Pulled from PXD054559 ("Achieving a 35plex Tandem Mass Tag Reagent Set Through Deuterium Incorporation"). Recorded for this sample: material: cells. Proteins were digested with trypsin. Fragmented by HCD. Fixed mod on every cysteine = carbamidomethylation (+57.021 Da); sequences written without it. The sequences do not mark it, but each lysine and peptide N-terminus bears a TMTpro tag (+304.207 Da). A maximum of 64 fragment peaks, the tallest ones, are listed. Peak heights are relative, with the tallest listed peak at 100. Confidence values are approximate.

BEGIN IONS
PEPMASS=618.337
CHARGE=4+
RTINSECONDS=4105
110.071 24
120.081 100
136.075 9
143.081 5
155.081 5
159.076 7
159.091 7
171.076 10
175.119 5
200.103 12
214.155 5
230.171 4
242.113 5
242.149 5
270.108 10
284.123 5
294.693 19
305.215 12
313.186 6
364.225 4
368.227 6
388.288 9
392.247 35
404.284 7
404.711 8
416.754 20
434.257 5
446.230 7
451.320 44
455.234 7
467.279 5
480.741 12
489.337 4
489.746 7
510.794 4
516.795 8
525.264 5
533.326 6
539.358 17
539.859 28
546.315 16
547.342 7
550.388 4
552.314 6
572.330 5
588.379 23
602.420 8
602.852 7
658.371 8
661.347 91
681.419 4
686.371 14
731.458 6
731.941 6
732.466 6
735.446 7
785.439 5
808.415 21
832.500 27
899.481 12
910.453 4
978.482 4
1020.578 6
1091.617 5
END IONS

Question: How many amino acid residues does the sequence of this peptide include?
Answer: Length: 18 residues.

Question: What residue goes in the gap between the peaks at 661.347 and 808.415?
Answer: The residue matching the gap of 147.068 is phenylalanine (F), residue mass 147.068.

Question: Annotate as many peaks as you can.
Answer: 451.320 y1 | 588.379 y2 | 294.693 y2^2 | 735.446 y3 | 368.227 y3^2 | 832.500 y4 | 416.754 y4^2 | 467.279 y5^2 | 1020.578 y6 | 510.794 y6^2 | 1091.617 y7 | 602.852 y8^2 | 392.247 b1 | 546.315 b3 | 661.347 b4 | 808.415 b5 | 658.371 y9-17^2 | 978.482 b7-18 | 143.081 internal AA | 155.081 internal PG | 159.076 internal SA | 200.103 internal AQ | 214.155 internal QL-28 | 242.149 internal QL | 270.108 internal PGD | 313.186 internal AQL | 110.071 immonium H | 120.081 immonium F | 305.215 whole tag

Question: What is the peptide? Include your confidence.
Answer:
* SPGDFTSAAQLASTPFHK (prob. 99%)